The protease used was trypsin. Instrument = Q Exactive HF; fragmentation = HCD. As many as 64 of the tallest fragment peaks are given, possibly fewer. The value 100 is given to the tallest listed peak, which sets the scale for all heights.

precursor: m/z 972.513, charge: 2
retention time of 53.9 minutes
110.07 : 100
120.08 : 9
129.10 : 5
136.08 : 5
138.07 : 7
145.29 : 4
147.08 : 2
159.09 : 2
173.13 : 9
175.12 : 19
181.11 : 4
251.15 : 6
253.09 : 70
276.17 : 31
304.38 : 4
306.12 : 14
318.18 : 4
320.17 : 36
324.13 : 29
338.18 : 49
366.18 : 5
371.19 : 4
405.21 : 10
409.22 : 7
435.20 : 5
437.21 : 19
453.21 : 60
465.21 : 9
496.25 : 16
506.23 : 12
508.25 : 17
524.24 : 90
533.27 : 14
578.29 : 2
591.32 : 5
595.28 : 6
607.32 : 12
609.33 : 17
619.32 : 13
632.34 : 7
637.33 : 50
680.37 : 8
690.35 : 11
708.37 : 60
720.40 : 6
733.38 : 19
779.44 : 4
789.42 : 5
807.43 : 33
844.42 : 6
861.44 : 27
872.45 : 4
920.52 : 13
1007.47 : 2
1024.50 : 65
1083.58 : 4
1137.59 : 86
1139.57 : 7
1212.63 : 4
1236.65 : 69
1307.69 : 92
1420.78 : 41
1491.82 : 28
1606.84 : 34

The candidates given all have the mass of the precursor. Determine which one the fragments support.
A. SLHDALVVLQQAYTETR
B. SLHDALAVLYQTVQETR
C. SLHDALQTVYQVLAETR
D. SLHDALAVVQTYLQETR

The answer is B, SLHDALAVLYQTVQETR. Count of matched b and y ions: 12 for A, 23 for B, 12 for C and 17 for D.

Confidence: 0.99
Fragment annotation:
mz,ion
110.07,imm(H)
136.08,imm(Y)
173.13,a2
175.12,y1
251.15,int(LH)
253.09,int(HD)
276.17,y2
320.17,b3-H2O
324.13,int(HDA)
338.18,b3
366.18,int(LHD)
371.19,int(DALA)
405.21,y3
435.20,b4-H2O
437.21,int(LHDA)
453.21,b4
496.25,a5
506.23,b5-H2O
524.24,b5
533.27,y4
609.33,a6
619.32,b6-H2O
632.34,y5
637.33,b6
680.37,a7
690.35,b7-H2O
708.37,b7
733.38,y6
779.44,a8
789.42,b8-H2O
807.43,b8
844.42,y7-NH3
861.44,y7
872.45,y15++
920.52,b9
1024.50,y8
1083.58,b10
1137.59,y9
1236.65,y10
1307.69,y11
1420.78,y12
1491.82,y13
1606.84,y14